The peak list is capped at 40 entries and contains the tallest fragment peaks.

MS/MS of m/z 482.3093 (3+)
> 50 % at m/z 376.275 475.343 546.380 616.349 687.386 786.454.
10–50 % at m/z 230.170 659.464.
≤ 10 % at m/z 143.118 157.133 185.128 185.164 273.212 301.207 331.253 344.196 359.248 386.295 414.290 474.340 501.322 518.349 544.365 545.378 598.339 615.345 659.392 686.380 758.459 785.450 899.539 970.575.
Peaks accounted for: 376.275 -> y1 +K(+229.16), 475.343 -> y2 +V, 546.380 -> y3 +A, 659.464 -> y4 +L, 301.207 -> b1 +(+229.16)-A, 414.290 -> b2 +L, 501.322 -> b3 +S, 616.349 -> b4 +D, 687.386 -> b5 +A, 786.454 -> b6 +V, 899.539 -> b7 +L, 970.575 -> b8 +A, 359.248 -> y1-17, 598.339 -> b4-18, 273.212 -> a1, 386.295 -> a2, 659.392 -> a5, 758.459 -> a6, 157.133 -> LA-28 internal, 185.128 -> LA internal, 230.170 -> cleaved tag
Best hit: (+229.16)-ALSDAVLAVK(+229.16) [0.99]
Modified residues: a TMT 6/10/11-plex tag on the N-terminus and a TMT 6/10/11-plex tag on K10 | Elemental formula: C60[13C]8H119N13[15N]2O18 | Error: -0.4 ppm | Explained intensity: 97% | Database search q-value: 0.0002 | Taxon: Drosophila melanogaster | Observed mass: 1443.906 Da | Order taken from the database: none

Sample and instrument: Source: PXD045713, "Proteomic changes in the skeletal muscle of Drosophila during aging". Taxonomy: Drosophila melanogaster. The study asks how the skeletal muscle proteome of Drosophila changes with age, as part of work on the ubiquitin-conjugating enzyme UBE2D/eff in proteostasis. Thoraces from young (1-week) and old (8-week) male w1118 flies (5 biological replicates each) were TMT-labelled, pooled and fractionated, so every run holds all samples. Conditions of this sample: run type: fraction series; strain: w1118; material: thorax (skeletal muscle), male; mixed conditions: age 1 week and 8 weeks; fraction: 1. Digestion was done with trypsin. Mass spectrometer Orbitrap Fusion, fragmentation HCD.